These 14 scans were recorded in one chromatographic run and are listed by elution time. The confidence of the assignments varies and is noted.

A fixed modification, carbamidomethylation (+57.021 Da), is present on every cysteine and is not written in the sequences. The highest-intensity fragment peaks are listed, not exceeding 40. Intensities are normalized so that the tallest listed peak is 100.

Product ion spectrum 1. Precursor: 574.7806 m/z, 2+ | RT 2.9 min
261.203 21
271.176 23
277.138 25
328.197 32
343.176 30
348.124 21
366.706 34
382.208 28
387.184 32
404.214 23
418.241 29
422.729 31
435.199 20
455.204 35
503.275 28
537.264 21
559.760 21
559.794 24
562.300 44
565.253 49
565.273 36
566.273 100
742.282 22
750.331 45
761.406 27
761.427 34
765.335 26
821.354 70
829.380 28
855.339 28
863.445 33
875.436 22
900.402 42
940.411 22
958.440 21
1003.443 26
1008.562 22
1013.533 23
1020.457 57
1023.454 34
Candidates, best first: {"KAQAWCQEK": 0.60}
Peak assignments: [(328.197, "b3"), (382.208, "b4-NH3"), (387.184, "y3-NH3"), (404.214, "y3"), (566.273, "precursor-NH3(2+)"), (750.331, "y5"), (821.354, "y6"), (1003.443, "y8-NH3"), (1020.457, "y8")]

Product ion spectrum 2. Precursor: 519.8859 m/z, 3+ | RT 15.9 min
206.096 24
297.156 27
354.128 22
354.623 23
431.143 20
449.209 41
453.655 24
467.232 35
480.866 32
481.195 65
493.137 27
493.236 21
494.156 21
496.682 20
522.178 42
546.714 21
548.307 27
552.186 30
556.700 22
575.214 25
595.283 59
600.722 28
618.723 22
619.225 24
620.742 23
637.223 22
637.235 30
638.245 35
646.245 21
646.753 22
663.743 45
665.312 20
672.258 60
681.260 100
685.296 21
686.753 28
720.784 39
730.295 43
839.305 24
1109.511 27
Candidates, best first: not identified

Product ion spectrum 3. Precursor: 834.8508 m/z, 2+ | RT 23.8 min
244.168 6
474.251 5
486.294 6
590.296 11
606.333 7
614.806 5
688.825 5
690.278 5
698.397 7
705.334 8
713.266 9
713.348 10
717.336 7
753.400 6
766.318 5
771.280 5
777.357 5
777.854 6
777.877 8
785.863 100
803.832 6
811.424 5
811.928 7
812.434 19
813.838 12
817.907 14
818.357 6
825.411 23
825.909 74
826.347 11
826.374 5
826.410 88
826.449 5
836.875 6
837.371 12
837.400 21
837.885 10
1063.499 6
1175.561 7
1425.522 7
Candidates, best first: unidentified

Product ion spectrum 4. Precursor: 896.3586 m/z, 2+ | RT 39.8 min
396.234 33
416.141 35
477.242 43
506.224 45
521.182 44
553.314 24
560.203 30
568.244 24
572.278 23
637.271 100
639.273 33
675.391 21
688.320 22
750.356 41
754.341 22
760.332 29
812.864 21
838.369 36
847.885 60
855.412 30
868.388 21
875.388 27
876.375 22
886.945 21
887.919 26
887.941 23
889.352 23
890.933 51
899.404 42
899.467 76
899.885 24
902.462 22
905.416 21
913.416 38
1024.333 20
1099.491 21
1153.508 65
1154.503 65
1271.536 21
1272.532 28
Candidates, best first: {"CSWSGDGEYICGASSR": 0.90}
Peak assignments: [(416.141, "b3-H2O"), (477.242, "y5"), (521.182, "b4"), (637.271, "y6"), (750.356, "y7"), (913.416, "y8"), (1099.491, "y10"), (1271.536, "y12"), (1272.532, "y12 13C")]

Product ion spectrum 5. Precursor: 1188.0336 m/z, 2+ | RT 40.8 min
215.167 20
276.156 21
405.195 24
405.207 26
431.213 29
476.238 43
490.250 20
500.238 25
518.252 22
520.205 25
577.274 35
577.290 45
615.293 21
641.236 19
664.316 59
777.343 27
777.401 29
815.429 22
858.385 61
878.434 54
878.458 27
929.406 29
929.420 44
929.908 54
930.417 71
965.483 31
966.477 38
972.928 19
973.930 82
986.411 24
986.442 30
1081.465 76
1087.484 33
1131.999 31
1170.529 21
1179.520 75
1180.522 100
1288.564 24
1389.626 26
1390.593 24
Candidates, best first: unidentified

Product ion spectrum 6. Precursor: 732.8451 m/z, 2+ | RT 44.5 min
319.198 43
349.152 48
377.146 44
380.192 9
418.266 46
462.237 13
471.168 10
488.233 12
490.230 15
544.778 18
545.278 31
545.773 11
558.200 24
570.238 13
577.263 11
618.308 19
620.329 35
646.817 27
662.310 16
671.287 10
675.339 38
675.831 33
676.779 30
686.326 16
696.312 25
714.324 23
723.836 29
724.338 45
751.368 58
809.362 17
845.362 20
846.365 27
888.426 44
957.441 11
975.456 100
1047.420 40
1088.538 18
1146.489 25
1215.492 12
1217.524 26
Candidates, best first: {"DGGFISHMSDVATK": 0.99}
Peak assignments: [(319.198, "y3"), (349.152, "a4"), (377.146, "b4"), (418.266, "y4"), (462.237, "a5"), (471.168, "int(HMSD)"), (488.233, "y9(2+)"), (490.230, "b5"), (544.778, "y10(2+)"), (577.263, "b6"), (618.308, "y11(2+)"), (620.329, "y6"), (646.817, "y12(2+)"), (686.326, "a7"), (696.312, "b7-H2O"), (714.324, "b7"), (723.836, "precursor-H2O(2+)"), (724.338, "precursor-H2O(2+) 13C"), (751.368, "y7"), (845.362, "b8"), (888.426, "y8"), (957.441, "y9-H2O"), (975.456, "y9"), (1047.420, "b10"), (1088.538, "y10"), (1146.489, "b11"), (1217.524, "b12")]

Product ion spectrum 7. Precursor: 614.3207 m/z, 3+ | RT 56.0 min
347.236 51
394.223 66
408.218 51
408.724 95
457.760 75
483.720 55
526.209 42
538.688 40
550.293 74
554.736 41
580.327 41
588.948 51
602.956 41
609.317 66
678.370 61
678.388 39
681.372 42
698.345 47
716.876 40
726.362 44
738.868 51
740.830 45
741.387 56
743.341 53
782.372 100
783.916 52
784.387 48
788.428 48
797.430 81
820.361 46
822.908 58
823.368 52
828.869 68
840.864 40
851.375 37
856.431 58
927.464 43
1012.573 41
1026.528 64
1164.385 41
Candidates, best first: unidentified

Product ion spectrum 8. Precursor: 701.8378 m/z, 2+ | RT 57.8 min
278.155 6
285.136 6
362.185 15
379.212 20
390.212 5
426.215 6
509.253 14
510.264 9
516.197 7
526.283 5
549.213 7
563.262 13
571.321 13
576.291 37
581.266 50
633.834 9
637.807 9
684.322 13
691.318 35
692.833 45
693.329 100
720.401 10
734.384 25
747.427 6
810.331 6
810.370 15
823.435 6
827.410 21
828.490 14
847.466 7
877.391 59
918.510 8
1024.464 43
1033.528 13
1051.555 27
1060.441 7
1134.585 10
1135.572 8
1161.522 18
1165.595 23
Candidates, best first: {"QLHFWNWSER": 0.95}
Peak assignments: [(285.136, "int(HF)"), (362.185, "b3-NH3"), (379.212, "b3"), (509.253, "b4-NH3"), (526.283, "b4"), (581.266, "y8(2+)"), (637.807, "y9(2+)"), (691.318, "y5"), (692.833, "precursor-H2O(2+)"), (693.329, "precursor-NH3(2+)"), (877.391, "y6"), (1024.464, "y7"), (1161.522, "y8")]

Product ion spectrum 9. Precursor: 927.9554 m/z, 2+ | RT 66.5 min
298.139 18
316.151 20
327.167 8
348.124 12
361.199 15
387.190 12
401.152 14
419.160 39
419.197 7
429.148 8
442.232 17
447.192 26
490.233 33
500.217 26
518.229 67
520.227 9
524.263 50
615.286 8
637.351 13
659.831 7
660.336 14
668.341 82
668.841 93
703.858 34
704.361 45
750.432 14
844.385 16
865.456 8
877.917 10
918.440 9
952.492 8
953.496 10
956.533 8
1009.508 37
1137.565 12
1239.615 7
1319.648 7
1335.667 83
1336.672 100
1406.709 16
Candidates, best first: unknown

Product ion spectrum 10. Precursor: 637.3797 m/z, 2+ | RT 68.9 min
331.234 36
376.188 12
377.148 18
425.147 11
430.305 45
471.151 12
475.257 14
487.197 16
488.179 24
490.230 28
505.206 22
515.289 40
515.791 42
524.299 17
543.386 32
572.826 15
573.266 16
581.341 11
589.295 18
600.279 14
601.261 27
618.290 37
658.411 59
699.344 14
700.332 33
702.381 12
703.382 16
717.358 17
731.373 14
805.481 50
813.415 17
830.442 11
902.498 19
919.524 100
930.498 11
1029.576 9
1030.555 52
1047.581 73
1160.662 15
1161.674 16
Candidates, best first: {"FNQDLLVLALK": 0.40, "FNQDLLVIALK": 0.40}
Peak assignments for the leading candidate: [(331.234, "y3"), (487.197, "b4-H2O"), (488.179, "b4-NH3"), (505.206, "b4"), (543.386, "y5"), (600.279, "b5-H2O"), (601.261, "b5-NH3"), (618.290, "b5"), (703.382, "a6"), (731.373, "b6"), (813.415, "b7-NH3"), (830.442, "b7")]

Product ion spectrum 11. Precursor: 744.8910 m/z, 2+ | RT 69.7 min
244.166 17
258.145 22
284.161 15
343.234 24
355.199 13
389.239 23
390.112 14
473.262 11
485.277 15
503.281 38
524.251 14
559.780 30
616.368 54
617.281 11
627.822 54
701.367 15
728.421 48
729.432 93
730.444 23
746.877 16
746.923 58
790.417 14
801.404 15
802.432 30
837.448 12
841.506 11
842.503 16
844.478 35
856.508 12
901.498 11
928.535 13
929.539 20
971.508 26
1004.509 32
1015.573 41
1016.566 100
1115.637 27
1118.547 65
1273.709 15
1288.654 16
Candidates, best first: unidentified

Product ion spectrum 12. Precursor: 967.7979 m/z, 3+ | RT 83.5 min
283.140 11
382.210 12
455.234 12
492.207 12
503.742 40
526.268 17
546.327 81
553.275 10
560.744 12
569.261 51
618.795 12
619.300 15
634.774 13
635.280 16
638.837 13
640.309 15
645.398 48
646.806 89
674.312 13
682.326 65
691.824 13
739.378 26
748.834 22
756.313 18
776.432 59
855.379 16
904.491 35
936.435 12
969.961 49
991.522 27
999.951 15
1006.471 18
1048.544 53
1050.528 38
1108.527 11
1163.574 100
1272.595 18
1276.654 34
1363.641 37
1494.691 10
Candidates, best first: unassigned

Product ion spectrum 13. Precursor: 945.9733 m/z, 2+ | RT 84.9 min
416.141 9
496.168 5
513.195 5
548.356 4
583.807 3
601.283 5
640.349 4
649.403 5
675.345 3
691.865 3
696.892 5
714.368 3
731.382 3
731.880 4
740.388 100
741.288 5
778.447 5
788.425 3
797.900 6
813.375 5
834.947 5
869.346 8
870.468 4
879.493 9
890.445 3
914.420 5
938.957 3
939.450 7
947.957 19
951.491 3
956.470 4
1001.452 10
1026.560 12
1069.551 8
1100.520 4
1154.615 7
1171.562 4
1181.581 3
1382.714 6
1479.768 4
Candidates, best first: {"EDIQVGTTLDWIMQNK": 0.55, "M(ox)SMRQKSQQTPHFIR": 0.15}
Peak assignments for the leading candidate: -

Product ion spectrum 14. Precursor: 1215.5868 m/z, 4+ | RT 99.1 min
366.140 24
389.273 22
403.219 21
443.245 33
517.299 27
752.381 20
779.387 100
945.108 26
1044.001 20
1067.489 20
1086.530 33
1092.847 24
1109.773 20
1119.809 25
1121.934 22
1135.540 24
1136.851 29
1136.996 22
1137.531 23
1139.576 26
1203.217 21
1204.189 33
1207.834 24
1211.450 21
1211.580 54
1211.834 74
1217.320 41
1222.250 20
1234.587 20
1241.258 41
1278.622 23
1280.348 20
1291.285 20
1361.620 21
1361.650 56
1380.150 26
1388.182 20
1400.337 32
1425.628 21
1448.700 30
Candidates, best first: no peptide assigned

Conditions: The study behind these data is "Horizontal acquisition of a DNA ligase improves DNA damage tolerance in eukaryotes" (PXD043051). Sample source (organism): Adineta vaga. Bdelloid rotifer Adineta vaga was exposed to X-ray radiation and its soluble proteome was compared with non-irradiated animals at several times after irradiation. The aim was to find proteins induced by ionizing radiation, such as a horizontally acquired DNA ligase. The sample: material: whole animal soluble protein extract. Protein digestion was performed with trypsin. Measured on timsTOF Pro.